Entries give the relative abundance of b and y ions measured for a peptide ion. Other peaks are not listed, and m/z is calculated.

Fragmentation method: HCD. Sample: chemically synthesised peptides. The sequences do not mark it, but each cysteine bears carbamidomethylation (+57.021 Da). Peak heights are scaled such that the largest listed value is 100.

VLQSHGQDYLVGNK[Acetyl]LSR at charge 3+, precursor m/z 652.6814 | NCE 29
(175.119, 6) <y1>
(213.160, 7) <b2>
(262.151, 9) <y2>
(330.195, 2) <y5++>
(358.706, 5) <y6++>
(375.235, 13) <y3>
(408.240, 12) <y7++>
(433.212, 7) <b8++>
(514.743, 9) <b9++>
(545.341, 6) <y4>
(659.383, 16) <y5>
(716.405, 100) <y6>
(750.389, 2) <b7>
(791.405, 3) <b14++>
(815.473, 60) <y7>
(865.416, 24) <b8>
(928.557, 9) <y8>
(928.984, 2) <y16++>
(1028.480, 39) <b9>
(1141.564, 29) <b10>
(1240.632, 3) <b11>

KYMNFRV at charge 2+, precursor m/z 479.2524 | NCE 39
(118.086, 8) <y1>
(274.187, 6) <y2>
(292.166, 6) <b2>
(420.713, 2) <b6++>
(421.256, 9) <y3>
(423.206, 2) <b3>
(535.299, 29) <y4>
(666.339, 98) <y5>
(684.317, 3) <b5>
(829.403, 100) <y6>

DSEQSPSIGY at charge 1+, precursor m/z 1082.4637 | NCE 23
(352.187, 2) <y3>
(460.167, 3) <b4>
(536.271, 100) <y5>
(547.199, 23) <b5>
(623.304, 23) <y6>
(644.252, 3) <b6>
(731.284, 7) <b7>
(751.362, 5) <y7>
(844.368, 44) <b8>
(880.405, 1) <y8>
(901.390, 9) <b9>

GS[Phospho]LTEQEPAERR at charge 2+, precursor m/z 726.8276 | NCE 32
(175.119, 71) <y1>
(331.220, 79) <y2>
(379.201, 8) <y6++>
(443.230, 79) <y7++>
(460.263, 4) <y3>
(507.752, 24) <y8++>
(558.276, 39) <y9++>
(614.818, 66) <y10++>
(628.353, 100) <y5>
(757.395, 16) <y6>
(885.454, 15) <y7>
(1014.496, 9) <y8>
(1115.544, 8) <y9>

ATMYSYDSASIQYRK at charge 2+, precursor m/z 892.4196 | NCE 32
(147.113, 3) <y1>
(173.092, 17) <b2>
(303.214, 6) <y2>
(304.133, 17) <b3>
(466.277, 17) <y3>
(467.196, 5) <b4>
(554.228, 5) <b5>
(594.336, 32) <y4>
(615.809, 11) <y10++>
(659.325, 24) <y11++>
(707.420, 13) <y5>
(740.857, 29) <y12++>
(794.452, 50) <y6>
(806.377, 29) <y13++>
(865.489, 35) <y7>
(952.521, 99) <y8>
(1067.548, 93) <y9>
(1230.611, 71) <y10>
(1317.643, 100) <y11>
(1480.707, 30) <y12>

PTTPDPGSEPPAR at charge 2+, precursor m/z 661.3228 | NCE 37
(175.119, 4) <y1>
(199.108, 8) <b2>
(300.155, 3) <b3>
(343.209, 1) <y3>
(405.709, 18) <y8++>
(440.262, 38) <y4>
(463.222, 1) <y9++>
(511.749, 2) <y10++>
(512.235, 2) <b5>
(562.273, 2) <y11++>
(569.304, 2) <y5>
(656.336, 4) <y6>
(713.358, 7) <y7>
(810.410, 100) <y8>
(925.437, 5) <y9>
(1022.490, 18) <y10>
(1123.538, 3) <y11>
(1224.585, 3) <y12>

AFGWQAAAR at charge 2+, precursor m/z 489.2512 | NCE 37
(175.119, 32) <y1>
(219.113, 30) <b2>
(246.156, 10) <y2>
(276.134, 11) <b3>
(317.193, 19) <y3>
(351.688, 1) <y6++>
(388.230, 62) <y4>
(462.214, 1) <b4>
(516.289, 72) <y5>
(702.368, 19) <y6>
(759.390, 100) <y7>
(906.458, 3) <y8>

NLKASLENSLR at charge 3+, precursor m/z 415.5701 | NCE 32
(175.119, 44) <y1>
(288.203, 15) <y2>
(356.229, 6) <b3>
(375.235, 37) <y3>
(427.266, 6) <b4>
(479.254, 5) <b9++>
(489.278, 100) <y4>
(514.298, 25) <b5>
(618.321, 34) <y5>
(627.382, 22) <b6>
(731.405, 4) <y6>
(756.425, 5) <b7>
(818.437, 2) <y7>
(889.474, 2) <y8>

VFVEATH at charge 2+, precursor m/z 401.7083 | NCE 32
(156.077, 100) <y1>
(247.144, 27) <b2>
(257.124, 42) <y2>
(328.162, 24) <y3>
(457.204, 28) <y4>
(556.273, 39) <y5>
(703.341, 13) <y6>

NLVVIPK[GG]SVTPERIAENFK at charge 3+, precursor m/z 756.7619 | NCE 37
(147.113, 24) <y1>
(228.134, 100) <b2>
(294.181, 13) <y2>
(327.203, 91) <b3>
(408.224, 16) <y3>
(426.271, 23) <b4>
(537.267, 5) <y4>
(552.296, 2) <y9++>
(608.304, 4) <y5>
(695.870, 5) <y12++>
(721.388, 7) <y6>
(816.939, 12) <y13++>
(865.465, 88) <y14++>
(877.489, 7) <y7>
(922.007, 11) <y15++>
(1103.584, 45) <y9>
(1204.632, 27) <y10>
(1303.700, 12) <y11>
(1390.733, 49) <y12>
(1632.870, 4) <y13>
(1729.923, 12) <y14>

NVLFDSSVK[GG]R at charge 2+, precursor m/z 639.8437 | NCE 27
(175.119, 6) <y1>
(214.119, 56) <b2>
(327.203, 39) <b3>
(417.257, 5) <y2>
(474.271, 2) <b4>
(476.746, 6) <y7++>
(516.325, 3) <y3>
(533.288, 20) <y8++>
(582.822, 4) <y9++>
(603.357, 8) <y4>
(690.389, 23) <y5>
(805.416, 57) <y6>
(952.485, 100) <y7>
(1065.569, 85) <y8>

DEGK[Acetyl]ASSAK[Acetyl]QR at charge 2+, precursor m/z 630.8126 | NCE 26
(175.119, 4) <y1>
(245.077, 12) <b2>
(302.098, 3) <b3>
(303.178, 9) <y2>
(472.204, 26) <b4>
(473.283, 9) <y3>
(480.267, 8) <y8++>
(508.778, 18) <y9++>
(543.241, 11) <b5>
(544.320, 12) <y4>
(573.299, 1) <y10++>
(631.352, 35) <y5>
(717.305, 1) <b7>
(718.384, 74) <y6>
(789.421, 100) <y7>
(958.448, 1) <b9>
(959.527, 4) <y8>
(1016.548, 9) <y9>